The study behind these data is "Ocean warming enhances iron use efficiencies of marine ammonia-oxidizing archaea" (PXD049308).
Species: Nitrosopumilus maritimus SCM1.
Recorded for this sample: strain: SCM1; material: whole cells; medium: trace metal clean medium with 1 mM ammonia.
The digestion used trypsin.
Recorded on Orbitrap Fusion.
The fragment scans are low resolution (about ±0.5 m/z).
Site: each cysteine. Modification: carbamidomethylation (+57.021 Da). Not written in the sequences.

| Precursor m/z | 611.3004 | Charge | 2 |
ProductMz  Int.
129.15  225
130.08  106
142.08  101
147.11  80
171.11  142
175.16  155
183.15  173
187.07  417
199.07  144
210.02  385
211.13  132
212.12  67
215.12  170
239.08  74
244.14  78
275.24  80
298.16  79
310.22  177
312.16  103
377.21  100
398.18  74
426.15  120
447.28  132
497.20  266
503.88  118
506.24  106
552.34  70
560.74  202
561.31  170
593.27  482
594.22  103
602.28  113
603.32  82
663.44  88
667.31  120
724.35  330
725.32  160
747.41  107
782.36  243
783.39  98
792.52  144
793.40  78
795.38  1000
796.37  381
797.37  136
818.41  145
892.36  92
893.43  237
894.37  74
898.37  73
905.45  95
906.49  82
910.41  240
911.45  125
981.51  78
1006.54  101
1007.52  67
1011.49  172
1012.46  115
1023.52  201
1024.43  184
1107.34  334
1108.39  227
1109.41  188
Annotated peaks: 147.11 -> y1, 310.22 -> y2, 447.28 -> y3, 667.31 -> y5, 782.36 -> y6, 910.41 -> y7, 1023.52 -> y8, 560.74 -> y9++, 199.07 -> b2, 312.16 -> b3, 129.15 -> y1-H2O, 593.27 -> y4-NH3, 892.36 -> y7-H2O, 893.43 -> y7-NH3, 1006.54 -> y8-NH3, 171.11 -> a2, 602.28 -> prec-H2O++, 783.39 -> y6 M+1, 911.45 -> y7 M+1, 1007.52 -> y8-NH3 M+1
Plausible peptides: {"TPIQDGYHYK": "near certain, 99%"}
Mods: none; Elemental formula: C56H80N14O17; Theoretical neutral mass: 1220.5826 Da; Precursor error: +3.0 ppm; Backbone bonds with an ion: 8 of 9; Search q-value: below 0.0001; Protein match: Uncharacterized protein (Nmar_1505, A9A4U7); Protein positions: 143-152; Species: Nitrosopumilus maritimus; Precursor neutral mass: 1220.586 Da